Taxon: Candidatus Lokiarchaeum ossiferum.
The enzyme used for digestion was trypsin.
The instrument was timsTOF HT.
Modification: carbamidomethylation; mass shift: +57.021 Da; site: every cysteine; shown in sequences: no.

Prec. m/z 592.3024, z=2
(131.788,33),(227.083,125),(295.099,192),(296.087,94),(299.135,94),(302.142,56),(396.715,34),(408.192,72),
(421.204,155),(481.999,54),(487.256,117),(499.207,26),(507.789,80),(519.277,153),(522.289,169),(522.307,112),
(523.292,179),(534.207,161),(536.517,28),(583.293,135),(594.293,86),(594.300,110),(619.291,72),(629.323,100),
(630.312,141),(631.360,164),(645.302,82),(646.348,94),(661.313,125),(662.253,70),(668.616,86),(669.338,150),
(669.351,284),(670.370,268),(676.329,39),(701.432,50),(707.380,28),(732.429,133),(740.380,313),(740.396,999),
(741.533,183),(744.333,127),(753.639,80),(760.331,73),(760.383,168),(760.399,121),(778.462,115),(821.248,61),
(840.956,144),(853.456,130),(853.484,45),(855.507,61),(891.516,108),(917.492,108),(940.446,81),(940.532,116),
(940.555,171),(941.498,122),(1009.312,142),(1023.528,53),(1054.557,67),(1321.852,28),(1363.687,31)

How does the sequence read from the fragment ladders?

Neutral precursor mass: 1182.590 Da, from m/z 592.3024 at charge 2+.

Reading from the C-terminal end, the y series starts at water plus a proton (19.018):
y? 522.289: +503.271 = a gap of unknown composition
y? 669.351: +147.062 = F
y? 740.396: +71.045 = A
y? 853.484: +113.088 = L/I
y? 940.532: +87.048 = S
y? 1054.557: +114.025 = N
Beyond the last y ion, up to the whole peptide (MH+): 129.04 = E

Sequence with mass gaps: ENSLAF[503.271]. Read L as L or I.

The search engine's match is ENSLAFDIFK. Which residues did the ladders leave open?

DIFK accounts for the 503.271 gap (calc. 503.274).
Total: 1182.592 Da calculated, 1182.590 Da from the precursor.

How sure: 99%
Fragment ions:
y9-NH3(2+)	519.277
y4	522.289
prec-H2O(2+)	583.293
y5	669.351
y6	740.396
y7	853.484
y8	940.532
y9	1054.557